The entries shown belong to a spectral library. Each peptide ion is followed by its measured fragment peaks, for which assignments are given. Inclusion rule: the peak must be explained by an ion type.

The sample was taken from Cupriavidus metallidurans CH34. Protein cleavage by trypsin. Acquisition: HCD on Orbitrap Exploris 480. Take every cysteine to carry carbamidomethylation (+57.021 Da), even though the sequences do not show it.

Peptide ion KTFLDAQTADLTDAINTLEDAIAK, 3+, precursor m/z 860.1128
1604.823 | 15% b15; 1374.738 | 13% y13; 1273.678 | 23% y12; 1204.624 | 15% b11; 1091.531 | 100% b10; 1087.599 | 25% y10; 1070.585 | 12% y10-NH3; 974.522 | 82% y9; 958.483 | 22% b9-H2O; 956.496 | 22% y9-H2O;
905.472 | 22% b8; 842.455 | 14% y8-H2O; 804.427 | 31% b7; 759.419 | 30% y7; 676.360 | 16% b6; 646.337 | 40% y6; 605.334 | 21% b5; 546.273 | 15% b10++; 517.300 | 19% y5; 490.299 | 12% b4;
444.234 | 17% b8-H2O++; 402.273 | 25% y4; 331.235 | 14% y3; 330.167 | 12% int. DLT; 312.156 | 12% int. DLT-H2O; 288.118 | 24% int. TAD; 249.123 | 11% int. TF; 218.149 | 34% y2; 217.081 | 13% int. TD; 215.139 | 14% int. LT;
201.123 | 20% y2-NH3; 200.139 | 12% y2-H2O; 185.129 | 12% int. AI
Certainty: almost certain

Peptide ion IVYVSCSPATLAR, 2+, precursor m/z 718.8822
1224.593 | 38% y11; 1061.540 | 33% y10; 962.475 | 100% y9; 875.440 | 20% y8; 715.415 | 14% y7; 628.378 | 18% y6; 376.223 | 17% b3; 213.160 | 51% b2; 185.165 | 50% a2; 175.119 | 25% y1
Certainty: almost certain